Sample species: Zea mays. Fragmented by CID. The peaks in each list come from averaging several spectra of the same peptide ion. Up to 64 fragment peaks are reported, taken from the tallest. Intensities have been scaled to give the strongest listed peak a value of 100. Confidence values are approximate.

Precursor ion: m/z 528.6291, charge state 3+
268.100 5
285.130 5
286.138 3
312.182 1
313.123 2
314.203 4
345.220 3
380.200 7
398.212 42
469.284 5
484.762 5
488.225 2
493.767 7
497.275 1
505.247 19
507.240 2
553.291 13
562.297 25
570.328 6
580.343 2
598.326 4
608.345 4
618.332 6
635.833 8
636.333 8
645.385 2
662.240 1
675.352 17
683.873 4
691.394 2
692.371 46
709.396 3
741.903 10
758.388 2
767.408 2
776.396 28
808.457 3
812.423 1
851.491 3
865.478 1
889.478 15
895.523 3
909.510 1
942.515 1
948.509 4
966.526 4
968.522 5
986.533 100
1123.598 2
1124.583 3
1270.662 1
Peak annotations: 986.533 [y9+]; 692.371 [y12++]; 398.212 [int(LFH)]; 776.396 [y7+]; 562.297 [y10++]; 505.247 [y4+]; 675.352 [y6+]; 889.478 [y8+]; 553.291 [y10-H2O++]; 741.903 [y13++]; 636.333 [y11++ isotope]; 635.833 [y11++]; 493.767 [y9++]; 618.332 [y5+]; 570.328 [a5+]; 968.522 [y9-H2O+]; 285.130 [int(FH)]; 484.762 [y9-H2O++]; 966.526 [b9+]; 598.326 [b5+]; 314.203 [b3+]; 948.509 [b9-H2O+]; 808.457 [b7+]; 345.220 [y3+]; 1124.583 [y10+ isotope]; 758.388 [y7-H2O+]; 1123.598 [y10+]; 488.225 [y4-NH3+]; 497.275 [int(VLFH)]; 1270.662 [y11+]; 909.510 [b8+]; 312.182 [int(PLT)]
First choice: TVLFHPLTGLC(cam)AVR [very high, 99%]
Intensity explained: 88%
Bond coverage: 11 of 13